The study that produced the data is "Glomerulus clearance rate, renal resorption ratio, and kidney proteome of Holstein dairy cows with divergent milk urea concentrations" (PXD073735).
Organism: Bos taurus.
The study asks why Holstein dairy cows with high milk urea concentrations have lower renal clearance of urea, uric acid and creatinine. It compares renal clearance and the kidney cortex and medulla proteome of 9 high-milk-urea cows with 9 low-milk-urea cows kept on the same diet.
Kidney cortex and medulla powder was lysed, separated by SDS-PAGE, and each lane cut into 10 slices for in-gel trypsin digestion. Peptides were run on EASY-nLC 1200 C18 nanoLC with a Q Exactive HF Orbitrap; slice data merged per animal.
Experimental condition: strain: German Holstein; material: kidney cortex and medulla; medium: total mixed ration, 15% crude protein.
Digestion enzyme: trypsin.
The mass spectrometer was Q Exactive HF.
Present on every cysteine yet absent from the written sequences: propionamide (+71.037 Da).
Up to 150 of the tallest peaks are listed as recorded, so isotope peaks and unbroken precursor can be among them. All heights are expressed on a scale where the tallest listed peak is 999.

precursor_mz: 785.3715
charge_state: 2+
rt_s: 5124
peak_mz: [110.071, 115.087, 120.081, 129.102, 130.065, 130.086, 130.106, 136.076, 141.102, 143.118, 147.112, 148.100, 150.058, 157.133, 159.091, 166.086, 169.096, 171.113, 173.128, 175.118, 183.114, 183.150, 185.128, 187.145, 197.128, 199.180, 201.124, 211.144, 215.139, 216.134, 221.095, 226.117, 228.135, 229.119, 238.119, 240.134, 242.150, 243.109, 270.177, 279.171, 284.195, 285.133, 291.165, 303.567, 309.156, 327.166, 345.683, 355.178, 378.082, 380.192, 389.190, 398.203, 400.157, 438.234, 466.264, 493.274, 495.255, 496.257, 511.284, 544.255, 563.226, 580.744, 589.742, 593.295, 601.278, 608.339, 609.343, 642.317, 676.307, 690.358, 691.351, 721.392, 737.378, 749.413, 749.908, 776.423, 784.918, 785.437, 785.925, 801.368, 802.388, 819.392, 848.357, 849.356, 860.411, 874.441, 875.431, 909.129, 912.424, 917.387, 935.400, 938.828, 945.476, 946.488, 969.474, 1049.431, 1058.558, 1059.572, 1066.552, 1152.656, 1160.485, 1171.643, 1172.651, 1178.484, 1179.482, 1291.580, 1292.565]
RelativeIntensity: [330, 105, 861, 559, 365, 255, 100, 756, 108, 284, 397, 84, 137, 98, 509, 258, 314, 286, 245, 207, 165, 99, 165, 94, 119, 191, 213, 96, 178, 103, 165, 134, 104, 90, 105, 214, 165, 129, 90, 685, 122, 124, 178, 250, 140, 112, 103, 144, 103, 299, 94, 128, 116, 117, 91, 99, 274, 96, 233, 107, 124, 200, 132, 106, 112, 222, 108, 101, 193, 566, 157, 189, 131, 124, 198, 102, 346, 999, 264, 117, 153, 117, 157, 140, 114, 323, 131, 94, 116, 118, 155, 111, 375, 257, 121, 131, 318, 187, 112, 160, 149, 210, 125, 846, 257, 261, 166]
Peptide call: FHDYLGDSWGILF
Probability correct: 0.99
Mods: none
Error: -1.0 ppm
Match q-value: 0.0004
Source protein: Peroxiredoxin-6 (PRDX6, O77834)
Residues: 25-37
Organism: Bos taurus
Marked peaks: y1 (166.086), y2 (279.171), b2 (285.133), b3 (400.157), b4 (563.226), b5 (676.307), b7 (848.357), b8 (935.400), b10 (1178.484), b10 2+ (589.742), b11 (1291.580), y7-H2O (819.392), b8-H2O (917.387), b10-H2O (1160.485), b10-H2O 2+ (580.744), internal-GIL (284.195), immonium H (110.071), immonium F (120.081), immonium Y (136.076), immonium W (159.091), b7 M+1 (849.356), b10 M+1 (1179.482)